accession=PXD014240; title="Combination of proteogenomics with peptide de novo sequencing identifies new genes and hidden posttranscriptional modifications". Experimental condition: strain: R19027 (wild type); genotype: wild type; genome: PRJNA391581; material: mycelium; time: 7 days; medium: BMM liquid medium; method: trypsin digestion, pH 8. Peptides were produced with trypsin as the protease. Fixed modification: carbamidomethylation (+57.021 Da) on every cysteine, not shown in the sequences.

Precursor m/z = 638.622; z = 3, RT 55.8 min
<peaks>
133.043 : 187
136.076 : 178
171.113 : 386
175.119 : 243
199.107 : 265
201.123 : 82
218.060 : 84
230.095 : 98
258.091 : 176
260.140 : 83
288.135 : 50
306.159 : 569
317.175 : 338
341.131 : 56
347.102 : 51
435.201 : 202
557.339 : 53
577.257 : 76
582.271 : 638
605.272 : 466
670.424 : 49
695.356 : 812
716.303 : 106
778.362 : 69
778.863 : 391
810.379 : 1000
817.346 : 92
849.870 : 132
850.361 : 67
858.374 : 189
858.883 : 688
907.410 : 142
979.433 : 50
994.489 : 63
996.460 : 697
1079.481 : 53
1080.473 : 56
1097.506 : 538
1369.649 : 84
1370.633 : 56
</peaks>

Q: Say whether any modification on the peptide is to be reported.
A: No reportable modification.

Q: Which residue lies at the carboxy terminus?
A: Arginine (R).

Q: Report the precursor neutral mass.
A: Computed: 1912.844 Da. Method: (m/z − 1.00728) × 3.

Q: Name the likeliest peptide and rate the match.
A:
#1 TPCGEGSKTWDLFEMR, 0.99

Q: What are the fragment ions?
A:
y1+: 175.12
y2+: 306.16
y3+: 435.20
y4+: 582.27
y5+: 695.36
y6+: 810.38
y7+: 996.46
y8+: 1097.51
y11+: 1369.65
y13++: 778.36
y14++: 858.37
b2+: 199.11
b8+: 817.35
y7-NH3+: 979.43
y8-NH3+: 1080.47
y14-NH3++: 849.87
b3-H2O+: 341.13
a2+: 171.11
int(CG): 218.06
int(PC-CO): 230.10
int(PC): 258.09
int(TW-CO): 260.14
int(TW): 288.14
int(CGE): 347.10
Imm-C(cam): 133.04

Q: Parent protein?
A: Small ribosomal subunit protein uS10 domain-containing protein (SMACR_05897, A0A8S8ZYX1), residues 170 to 185.